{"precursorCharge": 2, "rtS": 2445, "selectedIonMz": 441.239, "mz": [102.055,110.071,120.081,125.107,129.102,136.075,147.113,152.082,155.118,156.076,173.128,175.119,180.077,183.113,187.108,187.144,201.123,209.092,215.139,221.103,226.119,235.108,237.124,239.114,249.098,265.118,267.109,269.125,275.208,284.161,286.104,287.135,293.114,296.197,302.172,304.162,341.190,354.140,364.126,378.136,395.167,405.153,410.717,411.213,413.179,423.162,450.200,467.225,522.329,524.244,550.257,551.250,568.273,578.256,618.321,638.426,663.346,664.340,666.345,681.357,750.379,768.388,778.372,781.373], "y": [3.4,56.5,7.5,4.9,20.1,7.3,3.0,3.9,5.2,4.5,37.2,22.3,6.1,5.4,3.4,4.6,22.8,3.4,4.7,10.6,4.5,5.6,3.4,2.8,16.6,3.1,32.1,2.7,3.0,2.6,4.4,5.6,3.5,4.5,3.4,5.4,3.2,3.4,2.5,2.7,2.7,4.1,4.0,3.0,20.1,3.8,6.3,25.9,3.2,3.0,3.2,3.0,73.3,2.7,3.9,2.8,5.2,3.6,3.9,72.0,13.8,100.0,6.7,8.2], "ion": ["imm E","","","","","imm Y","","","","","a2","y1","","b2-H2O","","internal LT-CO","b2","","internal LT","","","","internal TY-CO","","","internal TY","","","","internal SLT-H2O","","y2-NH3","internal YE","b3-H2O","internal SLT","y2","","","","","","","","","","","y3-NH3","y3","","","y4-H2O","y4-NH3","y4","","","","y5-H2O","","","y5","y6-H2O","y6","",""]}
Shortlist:
1) LSLTYER 99%
Formula: C39H64N10O13 | Theoretical neutral mass: 880.4654 Da | Bonds covered: 6 of 6 | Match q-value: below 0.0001 | Precursor neutral mass: 880.463 Da | Order taken from the database: none

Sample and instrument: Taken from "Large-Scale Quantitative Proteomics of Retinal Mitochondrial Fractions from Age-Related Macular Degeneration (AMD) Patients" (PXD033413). The biological source of the sample is Homo sapiens. Proteins were cut into peptides with trypsin. Spectra were acquired on Orbitrap Fusion Lumos.